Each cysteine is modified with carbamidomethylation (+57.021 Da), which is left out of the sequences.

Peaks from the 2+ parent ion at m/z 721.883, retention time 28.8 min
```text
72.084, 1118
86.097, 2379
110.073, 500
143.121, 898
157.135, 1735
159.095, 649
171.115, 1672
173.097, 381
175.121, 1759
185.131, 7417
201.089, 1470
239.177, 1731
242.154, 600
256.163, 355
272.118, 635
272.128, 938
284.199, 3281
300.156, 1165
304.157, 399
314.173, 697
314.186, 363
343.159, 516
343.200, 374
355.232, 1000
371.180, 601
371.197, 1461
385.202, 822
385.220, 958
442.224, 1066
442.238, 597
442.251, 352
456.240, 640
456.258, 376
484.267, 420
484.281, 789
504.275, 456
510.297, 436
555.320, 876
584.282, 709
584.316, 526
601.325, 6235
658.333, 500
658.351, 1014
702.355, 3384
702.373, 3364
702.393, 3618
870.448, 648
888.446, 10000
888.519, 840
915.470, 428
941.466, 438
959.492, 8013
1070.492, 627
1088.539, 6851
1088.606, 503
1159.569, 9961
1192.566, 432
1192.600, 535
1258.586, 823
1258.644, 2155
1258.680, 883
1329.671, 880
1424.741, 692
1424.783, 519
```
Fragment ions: 86.10 is imm L/I; 157.14 is a2; 175.12 is y1; 185.13 is b2; 284.20 is b3; 300.16 is internal VAE; 304.16 is y2; 355.23 is b4; 385.22 is y3-H2O; 484.28 is b5; 504.28 is y4; 555.32 is b6; 601.33 is y5; 702.37 is y6; 870.45 is y7-H2O; 888.45 is y7; 941.47 is y8-H2O; 959.49 is y8; 1088.54 is y9; 1159.57 is y10; 1258.64 is y11; 1329.67 is y12
Ranking:
- IAVAEAWTPTVER, probability 99%
Molecular formula: C65H103N17O20; Share of listed intensity explained: 66%; Cleavages seen: 11 of 12; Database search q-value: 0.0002

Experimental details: Sampled organism(s): Streptomyces globisporus. Recorded for this sample: material: mycelium; setting: rhizosphere isolate of wild medicinal plants; medium: ISP-4 broth; time: 3 days growth; extract: intracellular proteins, tryptic digest. The proteins were cleaved with trypsin. These spectra were measured on TripleTOF 5600.